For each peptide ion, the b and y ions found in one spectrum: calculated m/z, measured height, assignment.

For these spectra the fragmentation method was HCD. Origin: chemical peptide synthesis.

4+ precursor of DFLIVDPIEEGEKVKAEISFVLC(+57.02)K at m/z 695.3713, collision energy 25
x=147.113 y=1 "y1"
x=263.103 y=36 "b2"
x=307.143 y=1 "y2"
x=376.187 y=42 "b3"
x=420.228 y=1 "y3"
x=489.271 y=13 "b4"
x=519.296 y=1 "y4"
x=588.339 y=3 "b5"
x=597.831 y=1 "y10(2+)"
x=660.355 y=1 "y17(3+)"
x=666.364 y=1 "y5"
x=692.706 y=31 "y18(3+)"
x=703.366 y=1 "b6"
x=711.413 y=1 "y12(2+)"
x=731.049 y=31 "y19(3+)"
x=753.396 y=1 "y6"
x=764.071 y=100 "y20(3+)"
x=801.766 y=61 "y21(3+)"
x=804.445 y=2 "y14(2+)"
x=839.461 y=35 "y22(3+)"
x=868.966 y=1 "y15(2+)"
x=933.487 y=2 "y16(2+)"
x=1038.556 y=7 "y18(2+)"
x=1096.069 y=6 "y19(2+)"
x=1145.604 y=4 "y20(2+)"

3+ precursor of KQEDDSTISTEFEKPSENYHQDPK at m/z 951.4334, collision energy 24
x=147.113 y=3 "y1"
x=244.166 y=84 "y2"
x=501.230 y=10 "b4"
x=607.775 y=4 "y10(2+)"
x=616.257 y=10 "b5"
x=624.310 y=3 "y5"
x=671.823 y=4 "y11(2+)"
x=917.421 y=8 "b8"
x=968.440 y=6 "y16(2+)"
x=976.442 y=4 "b17(2+)"
x=1105.501 y=5 "b10"
x=1117.491 y=4 "y9"
x=1119.021 y=6 "y19(2+)"
x=1176.535 y=9 "y20(2+)"
x=1183.525 y=6 "b20(2+)"
x=1214.544 y=39 "y10"
x=1234.048 y=5 "y21(2+)"
x=1234.543 y=15 "b11"
x=1247.554 y=4 "b21(2+)"
x=1298.570 y=15 "y22(2+)"
x=1305.067 y=100 "b22(2+)"
x=1362.599 y=13 "y23(2+)"
x=1510.654 y=18 "b13"

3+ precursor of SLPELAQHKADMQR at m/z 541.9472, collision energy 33
x=175.119 y=8 "y1"
x=201.123 y=15 "b2"
x=303.178 y=2 "y2"
x=374.692 y=4 "y6(2+)"
x=434.218 y=12 "y3"
x=443.222 y=8 "y7(2+)"
x=507.251 y=5 "y8(2+)"
x=542.769 y=18 "y9(2+)"
x=549.245 y=14 "y4"
x=599.311 y=49 "y10(2+)"
x=620.282 y=24 "y5"
x=663.833 y=33 "y11(2+)"
x=712.359 y=100 "y12(2+)"
x=725.361 y=2 "b13(2+)"
x=748.377 y=14 "y6"
x=885.436 y=16 "y7"
x=1013.495 y=5 "y8"
x=1084.532 y=3 "y9"

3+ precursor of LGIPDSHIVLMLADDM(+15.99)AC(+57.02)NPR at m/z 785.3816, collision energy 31
x=171.113 y=27 "b2"
x=175.119 y=36 "y1"
x=272.172 y=91 "y2"
x=284.197 y=35 "b3"
x=386.215 y=47 "y3"
x=417.229 y=9 "b8(2+)"
x=466.764 y=18 "b9(2+)"
x=523.306 y=33 "b10(2+)"
x=546.245 y=74 "y4"
x=583.309 y=14 "b6"
x=588.826 y=17 "b11(2+)"
x=617.282 y=81 "y5"
x=720.367 y=21 "b7"
x=764.318 y=30 "y6"
x=833.452 y=26 "b8"
x=879.345 y=45 "y7"
x=932.520 y=75 "b9"
x=994.372 y=91 "y8"
x=1035.974 y=17 "y18(2+)"
x=1045.604 y=92 "b10"
x=1065.409 y=100 "y9"
x=1176.645 y=77 "b11"
x=1178.493 y=36 "y10"
x=1289.729 y=10 "b12"
x=1309.533 y=15 "y11"
x=1360.766 y=11 "b13"
x=1422.617 y=21 "y12"
x=1521.686 y=12 "y13"

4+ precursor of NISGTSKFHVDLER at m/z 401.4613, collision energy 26
x=175.119 y=17 "y1"
x=228.134 y=4 "b2"
x=304.162 y=9 "y2"
x=316.174 y=3 "y5(2+)"
x=377.537 y=3 "y9(3+)"
x=384.704 y=11 "y6(2+)"
x=411.219 y=13 "y10(3+)"
x=417.246 y=21 "y3"
x=430.226 y=37 "y11(3+)"
x=458.238 y=10 "y7(2+)"
x=459.237 y=100 "y12(3+)"
x=522.285 y=7 "y8(2+)"
x=532.273 y=47 "y4"
x=565.801 y=21 "y9(2+)"
x=616.325 y=13 "y10(2+)"
x=631.341 y=20 "y5"
x=644.836 y=20 "y11(2+)"
x=688.352 y=18 "y12(2+)"
x=768.400 y=5 "y6"
x=915.468 y=9 "y7"

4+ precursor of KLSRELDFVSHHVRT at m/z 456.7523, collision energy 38
x=120.066 y=42 "y1"
x=256.651 y=44 "y4(2+)"
x=276.167 y=17 "y2"
x=325.180 y=21 "y5(2+)"
x=368.696 y=19 "y6(2+)"
x=375.235 y=56 "y3"
x=418.230 y=7 "y7(2+)"
x=491.764 y=7 "y8(2+)"
x=495.274 y=16 "b8(2+)"
x=512.294 y=100 "y4"
x=528.274 y=10 "y13(3+)"
x=549.278 y=12 "y9(2+)"
x=565.969 y=19 "y14(3+)"
x=649.353 y=32 "y5"
x=736.385 y=49 "y6"
x=842.473 y=7 "b7"

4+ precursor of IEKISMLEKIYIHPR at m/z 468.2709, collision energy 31
x=136.589 y=1 "y2(2+)"
x=137.082 y=3 "y3(3+)"
x=175.119 y=33 "y1"
x=205.119 y=16 "y3(2+)"
x=243.134 y=38 "b2"
x=261.661 y=5 "y4(2+)"
x=272.172 y=89 "y2"
x=309.524 y=2 "y7(3+)"
x=343.193 y=12 "y5(2+)"
x=351.696 y=2 "b6(2+)"
x=371.229 y=27 "b3"
x=390.233 y=8 "y9(3+)"
x=395.902 y=2 "b10(3+)"
x=399.735 y=20 "y6(2+)"
x=408.238 y=5 "b7(2+)"
x=409.231 y=62 "y3"
x=433.913 y=4 "y10(3+)"
x=462.924 y=15 "y11(3+)"
x=463.782 y=37 "y7(2+)"
x=484.313 y=11 "b4"
x=500.618 y=9 "y12(3+)"
x=522.315 y=44 "y4"
x=528.303 y=24 "y8(2+)"
x=536.807 y=6 "b9(2+)"
x=543.317 y=59 "y13(3+)"
x=584.846 y=30 "y9(2+)"
x=586.331 y=20 "y14(3+)"
x=593.349 y=6 "b10(2+)"
x=650.366 y=19 "y10(2+)"
x=674.881 y=4 "b11(2+)"
x=685.378 y=100 "y5"
x=693.882 y=68 "y11(2+)"
x=702.385 y=23 "b6"
x=731.423 y=2 "b12(2+)"
x=750.424 y=50 "y12(2+)"
x=798.462 y=42 "y6"
x=815.470 y=5 "b7"
x=926.557 y=11 "y7"
x=1055.600 y=7 "y8"
x=1168.684 y=1 "y9"

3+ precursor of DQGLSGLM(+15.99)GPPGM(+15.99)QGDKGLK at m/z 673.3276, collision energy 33
x=147.113 y=28 "y1"
x=244.093 y=100 "b2"
x=260.197 y=6 "y2"
x=301.114 y=97 "b3"
x=317.218 y=19 "y3"
x=445.313 y=27 "y4"
x=501.230 y=4 "b5"
x=523.769 y=10 "y10(2+)"
x=572.295 y=49 "y11(2+)"
x=600.806 y=22 "y12(2+)"
x=617.362 y=14 "y6"
x=730.865 y=5 "y14(2+)"
x=745.420 y=7 "y7"
x=759.376 y=16 "y15(2+)"
x=802.892 y=32 "y16(2+)"
x=859.434 y=11 "y17(2+)"
x=887.945 y=24 "y18(2+)"
x=892.456 y=7 "y8"
x=949.477 y=10 "y9"
x=1046.530 y=28 "y10"
x=1143.583 y=20 "y11"
x=1200.604 y=29 "y12"

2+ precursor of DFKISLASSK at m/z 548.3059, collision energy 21
x=147.113 y=2 "y1"
x=234.145 y=2 "y2"
x=263.103 y=4 "b2"
x=321.177 y=3 "y3"
x=391.198 y=7 "b3"
x=392.214 y=3 "y4"
x=417.258 y=35 "y8(2+)"
x=490.792 y=100 "y9(2+)"
x=504.282 y=11 "b4"
x=505.298 y=6 "y5"
x=591.314 y=1 "b5"
x=592.330 y=25 "y6"
x=704.398 y=1 "b6"
x=705.414 y=34 "y7"
x=775.435 y=1 "b7"
x=833.509 y=10 "y8"
x=862.467 y=1 "b8"
x=949.499 y=1 "b9"

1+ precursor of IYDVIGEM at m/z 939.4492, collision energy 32
x=150.058 y=4 "y1"
x=277.155 y=17 "b2"
x=279.101 y=12 "y2"
x=336.122 y=4 "y3"
x=392.182 y=100 "b3"
x=449.206 y=5 "y4"
x=491.250 y=16 "b4"
x=548.275 y=3 "y5"
x=604.334 y=1 "b5"

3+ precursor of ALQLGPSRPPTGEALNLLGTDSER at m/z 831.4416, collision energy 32
x=175.119 y=7 "y1"
x=185.128 y=19 "b2"
x=304.162 y=1 "y2"
x=313.187 y=45 "b3"
x=391.194 y=17 "y3"
x=426.271 y=6 "b4"
x=483.293 y=6 "b5"
x=506.221 y=3 "y4"
x=607.268 y=4 "y5"
x=652.852 y=3 "b13(2+)"
x=664.290 y=37 "y6"
x=667.377 y=1 "b7"
x=688.370 y=3 "b14(2+)"
x=744.912 y=1 "b15(2+)"
x=777.374 y=30 "y7"
x=786.897 y=1 "y15(2+)"
x=801.934 y=3 "b16(2+)"
x=823.478 y=6 "b8"
x=835.423 y=7 "y16(2+)"
x=858.476 y=3 "b17(2+)"
x=890.458 y=8 "y8"
x=913.474 y=2 "y17(2+)"
x=915.018 y=1 "b18(2+)"
x=956.990 y=1 "y18(2+)"
x=1004.501 y=15 "y9"
x=1005.516 y=65 "y19(2+)"
x=1034.027 y=100 "y20(2+)"
x=1090.569 y=48 "y21(2+)"
x=1117.585 y=4 "y10"
x=1154.598 y=6 "y22(2+)"
x=1188.622 y=3 "y11"
x=1304.696 y=2 "b13"
x=1317.664 y=1 "y12"
x=1374.686 y=1 "y13"
x=1375.733 y=2 "b14"
x=1488.817 y=1 "b15"
x=1602.860 y=1 "b16"
x=1669.839 y=3 "y16"